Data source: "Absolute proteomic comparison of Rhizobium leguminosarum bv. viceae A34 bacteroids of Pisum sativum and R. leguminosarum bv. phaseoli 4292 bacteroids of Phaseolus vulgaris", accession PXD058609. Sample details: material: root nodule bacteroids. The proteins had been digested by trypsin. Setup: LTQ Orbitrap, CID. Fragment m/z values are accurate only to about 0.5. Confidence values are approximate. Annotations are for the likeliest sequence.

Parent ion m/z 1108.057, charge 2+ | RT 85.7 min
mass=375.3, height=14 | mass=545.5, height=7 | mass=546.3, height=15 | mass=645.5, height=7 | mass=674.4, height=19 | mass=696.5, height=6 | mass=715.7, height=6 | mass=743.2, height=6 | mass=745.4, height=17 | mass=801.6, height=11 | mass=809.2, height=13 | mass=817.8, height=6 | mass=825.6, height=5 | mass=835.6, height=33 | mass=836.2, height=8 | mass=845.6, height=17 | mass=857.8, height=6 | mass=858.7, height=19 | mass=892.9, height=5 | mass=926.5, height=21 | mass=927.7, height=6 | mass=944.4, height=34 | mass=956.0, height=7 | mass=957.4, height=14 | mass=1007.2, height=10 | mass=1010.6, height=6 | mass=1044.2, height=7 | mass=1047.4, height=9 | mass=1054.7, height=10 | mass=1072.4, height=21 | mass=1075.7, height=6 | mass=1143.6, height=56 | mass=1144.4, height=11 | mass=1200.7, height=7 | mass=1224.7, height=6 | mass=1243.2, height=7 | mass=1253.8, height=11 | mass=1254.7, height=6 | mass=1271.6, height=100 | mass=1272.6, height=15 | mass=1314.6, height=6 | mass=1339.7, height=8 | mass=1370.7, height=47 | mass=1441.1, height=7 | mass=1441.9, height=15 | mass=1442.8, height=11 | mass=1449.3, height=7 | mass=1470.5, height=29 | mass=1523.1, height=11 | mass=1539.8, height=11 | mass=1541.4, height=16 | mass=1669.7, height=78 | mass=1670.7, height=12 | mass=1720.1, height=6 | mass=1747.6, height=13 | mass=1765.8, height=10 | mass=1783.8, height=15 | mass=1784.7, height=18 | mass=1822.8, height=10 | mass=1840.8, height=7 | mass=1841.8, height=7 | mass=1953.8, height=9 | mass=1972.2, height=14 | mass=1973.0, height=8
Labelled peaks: {"375.3": "y3+", "545.5": "y5+", "546.3": "b5+", "674.4": "y6+", "745.4": "y7+", "835.6": "y16++", "845.6": "b8+", "858.7": "y8+", "892.9": "y17++", "926.5": "b9-H2O+", "944.4": "b9+", "957.4": "y9+", "1007.2": "y19++", "1072.4": "b10+", "1143.6": "y11+", "1144.4": "y11+ isotope", "1271.6": "y12+", "1272.6": "y12+ isotope", "1339.7": "b13-H2O+", "1370.7": "y13+", "1441.9": "y14+", "1442.8": "y14+ isotope", "1470.5": "b14+", "1669.7": "y16+", "1765.8": "b17-H2O+", "1783.8": "b17+", "1784.7": "b17+ isotope", "1822.8": "b18-H2O+", "1840.8": "b18+", "1841.8": "b18+ isotope", "1953.8": "b19-H2O+"}
Sequences that fit: {"TTVEDPMAVQGEVLAEIGMPK": "confident, 99%"}
Calculated mass: 2214.0912 Da
Share of listed intensity explained: 72%
Backbone bonds with an ion: 14 of 20
Protein match: Peptidase M3 (GFL91_12965, A0A8I2KIR0)
Residues: 573-593